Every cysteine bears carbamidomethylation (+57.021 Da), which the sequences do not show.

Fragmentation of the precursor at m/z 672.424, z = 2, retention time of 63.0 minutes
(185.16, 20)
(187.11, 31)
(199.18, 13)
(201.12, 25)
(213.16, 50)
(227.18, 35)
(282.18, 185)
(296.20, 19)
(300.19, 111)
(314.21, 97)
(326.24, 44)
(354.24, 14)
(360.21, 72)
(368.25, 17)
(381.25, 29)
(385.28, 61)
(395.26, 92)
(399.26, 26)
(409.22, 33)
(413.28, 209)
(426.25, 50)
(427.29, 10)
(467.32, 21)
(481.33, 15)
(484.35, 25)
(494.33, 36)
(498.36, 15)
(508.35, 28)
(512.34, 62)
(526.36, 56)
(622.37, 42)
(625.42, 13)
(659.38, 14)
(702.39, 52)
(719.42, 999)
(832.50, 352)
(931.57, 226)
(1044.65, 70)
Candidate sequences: {"VSLLVLPPVPGPR": "confident"}
Elemental formula: C64H110N16O15 | Theoretical neutral mass: 1342.8337 Da | Matched intensity: 93% | Backbone bonds with an ion: 7 of 12 | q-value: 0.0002 | Source protein: Trem-like transcript 1 protein (Treml1, Q8K558) | Protein positions: 119-131 | Taxon: Mus musculus
Ions assigned:
(185.16, 20) internal-LV-CO
(187.11, 31) b2
(199.18, 13) internal-LL-CO
(201.12, 25) internal-SL
(213.16, 50) internal-LV
(227.18, 35) internal-LL
(282.18, 185) b3-H2O
(296.20, 19) internal-SLL-H2O
(300.19, 111) b3
(314.21, 97) internal-SLL
(326.24, 44) internal-LLV
(354.24, 14) none
(360.21, 72) y7++
(368.25, 17) none
(381.25, 29) none
(385.28, 61) a4
(395.26, 92) b4-H2O
(399.26, 26) none
(409.22, 33) y4-NH3
(413.28, 209) b4
(426.25, 50) y4
(427.29, 10) none
(467.32, 21) none
(481.33, 15) none
(484.35, 25) a5
(494.33, 36) b5-H2O
(498.36, 15) none
(508.35, 28) none
(512.34, 62) b5
(526.36, 56) none
(622.37, 42) y6
(625.42, 13) b6
(659.38, 14) none
(702.39, 52) y7-NH3
(719.42, 999) y7
(832.50, 352) y8
(931.57, 226) y9
(1044.65, 70) y10

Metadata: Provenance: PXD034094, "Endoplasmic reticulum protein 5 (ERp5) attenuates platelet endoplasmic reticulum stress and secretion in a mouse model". The sample originates from Mus musculus. Conditions of this sample: genotype: wild type; material: platelet releasate; treatment: thrombin 0.5 U/ml; time: 5 min; sex: male. Proteolytic enzyme: trypsin. The fragmentation method was HCD, and the measurements were made on Q Exactive HF.